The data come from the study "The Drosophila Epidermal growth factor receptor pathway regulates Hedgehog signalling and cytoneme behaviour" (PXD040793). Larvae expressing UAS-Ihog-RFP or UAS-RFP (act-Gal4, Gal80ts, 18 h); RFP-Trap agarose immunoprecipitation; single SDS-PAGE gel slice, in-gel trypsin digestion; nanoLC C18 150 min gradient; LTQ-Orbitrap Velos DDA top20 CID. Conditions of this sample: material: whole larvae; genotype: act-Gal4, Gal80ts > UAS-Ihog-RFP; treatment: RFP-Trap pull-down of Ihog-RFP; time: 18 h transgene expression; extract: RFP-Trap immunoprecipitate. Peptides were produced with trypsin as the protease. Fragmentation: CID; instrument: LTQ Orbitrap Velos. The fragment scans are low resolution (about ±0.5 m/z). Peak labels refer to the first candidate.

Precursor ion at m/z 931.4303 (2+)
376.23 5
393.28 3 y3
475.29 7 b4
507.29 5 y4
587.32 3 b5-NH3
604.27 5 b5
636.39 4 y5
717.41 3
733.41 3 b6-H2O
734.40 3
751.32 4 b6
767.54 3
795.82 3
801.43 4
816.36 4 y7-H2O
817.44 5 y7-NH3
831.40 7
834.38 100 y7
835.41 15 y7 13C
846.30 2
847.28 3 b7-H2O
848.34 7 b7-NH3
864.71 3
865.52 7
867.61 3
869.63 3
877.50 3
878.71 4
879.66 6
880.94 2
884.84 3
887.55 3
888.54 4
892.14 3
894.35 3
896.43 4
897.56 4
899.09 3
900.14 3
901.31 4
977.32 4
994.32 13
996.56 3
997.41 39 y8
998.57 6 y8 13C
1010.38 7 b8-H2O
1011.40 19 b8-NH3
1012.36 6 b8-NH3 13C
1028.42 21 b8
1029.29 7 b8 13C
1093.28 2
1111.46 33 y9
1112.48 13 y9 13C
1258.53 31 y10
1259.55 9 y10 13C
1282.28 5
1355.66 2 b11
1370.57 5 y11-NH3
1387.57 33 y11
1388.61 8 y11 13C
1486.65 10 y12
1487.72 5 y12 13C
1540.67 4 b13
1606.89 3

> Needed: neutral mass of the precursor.
With 1.00728 as the proton mass, (m/z − 1.00728) × 2 = 1860.846 Da.

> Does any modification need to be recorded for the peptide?
Negative.

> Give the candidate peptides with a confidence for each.
NFNVEFNYPTENAFR (secure)

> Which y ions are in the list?
y3, y4, y5, y7, y8, y9, y10, y11 and y12.

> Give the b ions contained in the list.
b4, b5, b6, b8, b11 and b13.